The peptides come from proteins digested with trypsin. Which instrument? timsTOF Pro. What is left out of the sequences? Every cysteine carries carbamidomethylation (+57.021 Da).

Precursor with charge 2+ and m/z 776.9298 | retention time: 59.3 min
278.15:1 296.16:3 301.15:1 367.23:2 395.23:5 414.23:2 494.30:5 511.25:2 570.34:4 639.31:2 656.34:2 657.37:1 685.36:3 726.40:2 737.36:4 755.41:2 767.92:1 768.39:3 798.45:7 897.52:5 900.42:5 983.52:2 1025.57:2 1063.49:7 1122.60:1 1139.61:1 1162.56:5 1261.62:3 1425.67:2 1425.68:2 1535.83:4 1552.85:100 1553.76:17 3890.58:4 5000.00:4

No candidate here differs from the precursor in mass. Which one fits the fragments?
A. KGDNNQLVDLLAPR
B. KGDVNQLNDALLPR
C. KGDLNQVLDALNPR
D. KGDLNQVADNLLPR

C; KGDLNQVLDALNPR.

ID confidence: secure
Assignments: [(570.34, "y5"), (685.36, "y6"), (798.45, "y7"), (897.52, "y8"), (1025.57, "y9"), (1139.61, "y10"), (301.15, "b3"), (414.23, "b4"), (656.34, "b6"), (755.41, "b7"), (983.52, "b9"), (1122.60, "y10-NH3"), (511.25, "b5-NH3"), (639.31, "b6-NH3"), (767.92, "parent-H2O++"), (1552.85, "parent")]